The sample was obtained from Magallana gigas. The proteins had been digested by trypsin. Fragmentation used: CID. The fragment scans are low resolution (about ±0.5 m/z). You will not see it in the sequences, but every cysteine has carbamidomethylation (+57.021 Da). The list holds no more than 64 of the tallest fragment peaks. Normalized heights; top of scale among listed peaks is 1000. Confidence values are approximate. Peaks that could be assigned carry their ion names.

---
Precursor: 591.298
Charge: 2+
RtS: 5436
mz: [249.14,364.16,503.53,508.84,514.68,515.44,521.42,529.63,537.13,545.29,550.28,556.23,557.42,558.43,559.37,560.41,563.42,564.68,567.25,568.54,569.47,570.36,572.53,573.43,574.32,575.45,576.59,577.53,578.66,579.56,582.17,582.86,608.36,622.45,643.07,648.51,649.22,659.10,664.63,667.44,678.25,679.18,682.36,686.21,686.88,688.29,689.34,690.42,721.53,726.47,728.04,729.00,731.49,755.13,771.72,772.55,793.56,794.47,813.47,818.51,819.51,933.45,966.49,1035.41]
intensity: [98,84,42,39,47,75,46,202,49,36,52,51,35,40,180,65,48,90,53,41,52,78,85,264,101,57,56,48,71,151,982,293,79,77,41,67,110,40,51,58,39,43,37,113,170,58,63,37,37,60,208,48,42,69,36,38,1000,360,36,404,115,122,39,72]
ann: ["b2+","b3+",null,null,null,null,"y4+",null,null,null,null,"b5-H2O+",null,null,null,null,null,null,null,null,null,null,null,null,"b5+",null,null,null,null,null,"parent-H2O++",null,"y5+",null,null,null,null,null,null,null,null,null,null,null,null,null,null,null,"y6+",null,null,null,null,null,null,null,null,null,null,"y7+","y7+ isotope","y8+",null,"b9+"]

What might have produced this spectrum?
M(ox)TDPISNFIK
Probability correct: 0.99

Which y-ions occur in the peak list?
y4, y5, y6, y7 and y8.

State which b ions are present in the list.
b2, b3, b5 and b9.